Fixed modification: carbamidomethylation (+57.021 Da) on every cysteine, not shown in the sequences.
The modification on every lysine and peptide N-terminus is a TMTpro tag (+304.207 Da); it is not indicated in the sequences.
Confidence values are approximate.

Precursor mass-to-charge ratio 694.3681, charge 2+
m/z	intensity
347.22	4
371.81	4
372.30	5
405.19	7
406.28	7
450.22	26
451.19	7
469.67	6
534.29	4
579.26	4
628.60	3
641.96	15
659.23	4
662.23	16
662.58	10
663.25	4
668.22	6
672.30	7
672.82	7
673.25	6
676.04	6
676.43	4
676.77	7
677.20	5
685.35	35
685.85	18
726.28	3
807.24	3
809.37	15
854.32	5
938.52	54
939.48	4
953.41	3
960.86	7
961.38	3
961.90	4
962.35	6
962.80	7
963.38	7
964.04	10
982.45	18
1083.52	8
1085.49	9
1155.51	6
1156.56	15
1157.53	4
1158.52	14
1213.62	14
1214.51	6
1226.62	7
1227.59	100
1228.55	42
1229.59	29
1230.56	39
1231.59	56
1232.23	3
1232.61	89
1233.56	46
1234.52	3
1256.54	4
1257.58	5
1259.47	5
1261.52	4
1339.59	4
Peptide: TQQFEFAGR [near certain, 99%]
Modifications: only the fixed ones; Molecular formula: C56[13C]7H95N15[15N]2O18; Calculated monoisotopic mass: 1386.7217 Da; Bond coverage: 8 of 8; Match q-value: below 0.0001; Protein: Uncharacterized protein (KY5_6407c, A0A291QJ05); Location: 382-390; Organism: Streptomyces formicae
Marked peaks:
347.22	4	?
371.81	4	?
372.30	5	?
405.19	7	?
406.28	7	b1
450.22	26	y4
451.19	7	y4 iso1
469.67	6	?
534.29	4	b2
579.26	4	y5
628.60	3	?
641.96	15	?
659.23	4	?
662.23	16	b3
662.58	10	?
663.25	4	?
668.22	6	?
672.30	7	?
672.82	7	?
673.25	6	?
676.04	6	?
676.43	4	?
676.77	7	?
677.20	5	?
685.35	35	precursor-H2O++
685.85	18	?
726.28	3	y6
807.24	3	?
809.37	15	b4
854.32	5	y7
938.52	54	b5
939.48	4	b5 iso1
953.41	3	?
960.86	7	?
961.38	3	?
961.90	4	?
962.35	6	?
962.80	7	?
963.38	7	?
964.04	10	?
982.45	18	y8
1083.52	8	?
1085.49	9	b6
1155.51	6	?
1156.56	15	b7
1157.53	4	b7 iso1
1158.52	14	?
1213.62	14	b8
1214.51	6	b8 iso1
1226.62	7	?
1227.59	100	?
1228.55	42	?
1229.59	29	?
1230.56	39	?
1231.59	56	?
1232.23	3	?
1232.61	89	?
1233.56	46	?
1234.52	3	?
1256.54	4	?
1257.58	5	?
1259.47	5	?
1261.52	4	?
1339.59	4	?

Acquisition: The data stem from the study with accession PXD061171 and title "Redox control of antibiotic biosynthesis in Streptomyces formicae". This one is from Streptomyces formicae. Digestion enzyme: trypsin. How were the spectra acquired? On Orbitrap Eclipse, using CID. Fragment m/z values are accurate only to about 0.5.